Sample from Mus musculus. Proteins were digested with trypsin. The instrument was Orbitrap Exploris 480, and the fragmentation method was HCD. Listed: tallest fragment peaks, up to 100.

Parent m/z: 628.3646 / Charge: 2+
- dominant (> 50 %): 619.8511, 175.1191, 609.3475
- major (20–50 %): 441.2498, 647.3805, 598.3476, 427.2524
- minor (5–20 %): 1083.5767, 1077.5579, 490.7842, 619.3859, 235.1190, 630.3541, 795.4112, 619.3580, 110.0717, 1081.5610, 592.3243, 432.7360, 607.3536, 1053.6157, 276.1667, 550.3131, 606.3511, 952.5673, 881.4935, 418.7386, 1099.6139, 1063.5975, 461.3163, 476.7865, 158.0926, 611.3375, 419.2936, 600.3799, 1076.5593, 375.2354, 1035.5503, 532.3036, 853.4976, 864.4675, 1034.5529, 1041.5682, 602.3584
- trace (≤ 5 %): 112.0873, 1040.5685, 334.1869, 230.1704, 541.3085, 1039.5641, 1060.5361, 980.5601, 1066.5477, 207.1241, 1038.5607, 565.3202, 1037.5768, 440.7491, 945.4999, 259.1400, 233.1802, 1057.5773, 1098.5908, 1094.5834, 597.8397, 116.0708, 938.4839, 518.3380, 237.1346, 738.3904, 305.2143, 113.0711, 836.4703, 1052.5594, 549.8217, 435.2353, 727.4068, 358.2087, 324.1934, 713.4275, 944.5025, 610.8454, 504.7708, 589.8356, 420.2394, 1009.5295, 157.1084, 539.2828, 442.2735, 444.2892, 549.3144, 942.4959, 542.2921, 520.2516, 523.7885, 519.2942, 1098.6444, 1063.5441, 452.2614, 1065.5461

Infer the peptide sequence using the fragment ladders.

Since the precursor at m/z 628.3646 has charge 2+, its neutral mass is 1254.715 Da.

y ions in order from the C-terminus, measured from water plus a proton (19.018):
y1 175.1191: +156.1013 = R
y2 276.1667: +101.0476 = T
y3 375.2354: +99.0687 = V
y5 609.3475: +234.1121 = a gap that may be A + Y, or F + S, or H + P (this step gives no order)
y6 738.3904: +129.0429 = E
y7 795.4112: +57.0208 = G
MH+ minus the last y ion: 460.31 = R with the terminal +304.21

b ions read from the N-terminal end; the starting point is a proton (1.007):
b1 461.3163: +460.3090 = R with the terminal +304.21
b2 518.3380: +57.0217 = G
b3 647.3805: +129.0425 = E
b5 881.4935: +234.1130 = a gap that may be A + Y, or F + S, or H + P (this step gives no order)
b6 980.5601: +99.0666 = V
Last b ion to whole peptide (MH+, less water): 257.15 = a gap that may be R + T (this step gives no order)

Result: [TMTpro]-RGE<234.1130>VTR, incomplete where a mass is shown.

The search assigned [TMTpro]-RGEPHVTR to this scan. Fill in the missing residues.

PH weighs 234.112, for the gap of 234.1130.
Its calculated mass is 1254.712 Da, and the precursor gives 1254.715.

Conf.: 99%
Fragment ions:
immonium H 110.0717
immonium R-NH3 112.0873
y1-H2O 157.1084
y1-NH3 158.0926
y1 175.1191
internal PH-CO 207.1241
internal PH 235.1190
internal HV 237.1346
y2-NH3 259.1400
y2 276.1667
whole tag 305.2143
internal PHV 334.1869
y3-NH3 358.2087
y3 375.2354
b5-NH3++ 432.7360
internal PHVT 435.2353
b5++ 441.2498
b1 461.3163
b6++ 490.7842
b2 518.3380
b7-H2O++ 532.3036
b7++ 541.3085
y5-NH3 592.3243
y5 609.3475
precursor-H2O++ 619.3580
a3 619.3859
precursor-NH3++ 619.8511
b3-NH3 630.3541
b3 647.3805
b4-NH3 727.4068
y6 738.3904
y7 795.4112
a5 853.4976
b5-NH3 864.4675
b5 881.4935
a6 952.5673
b6 980.5601
b7-H2O 1063.5975